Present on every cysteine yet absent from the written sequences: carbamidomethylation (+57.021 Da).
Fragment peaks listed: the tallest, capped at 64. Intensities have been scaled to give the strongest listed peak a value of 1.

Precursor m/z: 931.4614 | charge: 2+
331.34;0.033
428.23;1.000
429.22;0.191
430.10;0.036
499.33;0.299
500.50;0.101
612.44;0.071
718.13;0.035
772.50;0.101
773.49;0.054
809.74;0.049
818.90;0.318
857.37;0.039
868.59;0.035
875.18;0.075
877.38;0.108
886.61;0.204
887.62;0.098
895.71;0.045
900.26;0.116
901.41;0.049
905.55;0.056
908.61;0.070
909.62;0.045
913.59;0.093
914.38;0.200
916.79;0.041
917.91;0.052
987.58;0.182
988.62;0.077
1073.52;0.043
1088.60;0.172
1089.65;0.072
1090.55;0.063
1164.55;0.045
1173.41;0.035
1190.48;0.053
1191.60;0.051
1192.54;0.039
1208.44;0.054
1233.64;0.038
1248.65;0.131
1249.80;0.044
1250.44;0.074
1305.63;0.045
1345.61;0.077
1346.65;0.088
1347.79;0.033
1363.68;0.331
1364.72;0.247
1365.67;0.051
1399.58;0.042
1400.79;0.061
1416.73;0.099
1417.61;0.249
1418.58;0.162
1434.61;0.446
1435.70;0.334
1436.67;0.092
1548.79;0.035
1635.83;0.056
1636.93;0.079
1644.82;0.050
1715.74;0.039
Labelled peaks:
y3	331.34
y4	428.23
y5	499.33
y6	612.44
y7	772.50
y8	886.61
y9	987.58
y10	1088.60
y11	1248.65
b10	1090.55
b11	1250.44
b12	1363.68
b13	1434.61
b15	1644.82
b16	1715.74
y8-H2O	868.59
b8-H2O	857.37
b10-NH3	1073.52
b11-NH3	1233.64
b12-H2O	1345.61
b12-NH3	1346.65
b13-H2O	1416.73
b13-NH3	1417.61
y4 13C	429.22
y5 13C	500.50
y7 13C	773.49
y8 13C	887.62
y9 13C	988.62
y10 13C	1089.65
y11 13C	1249.80
b12-NH3 13C	1347.79
b12 13C	1364.72
b13-NH3 13C	1418.58
b13 13C	1435.70
Leading candidate: [+27.9949]-IISNASCTTNCLAPLAK 0.85; IIS[+27.9949]NASCTTNCLAPLAK 0.05
Modified residues: formylation on the N-terminus; Precursor error: +0.5 ppm; Observed mass: 1860.908 Da

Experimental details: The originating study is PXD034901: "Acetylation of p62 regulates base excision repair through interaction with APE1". The origin of the sample is Homo sapiens. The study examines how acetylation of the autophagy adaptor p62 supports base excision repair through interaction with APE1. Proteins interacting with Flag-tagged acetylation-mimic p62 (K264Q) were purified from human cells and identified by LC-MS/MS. Conditions of this sample: material: cells; genotype: Flag-p62 K264Q (acetylation-mimic) expression; treatment: pull-down bait Flag-p62-K264Q; extract: Flag-M2 affinity purification. Digestion enzyme: trypsin. Measured on LTQ Orbitrap Elite (CID). Expect fragment mass errors of up to 0.5 m/z.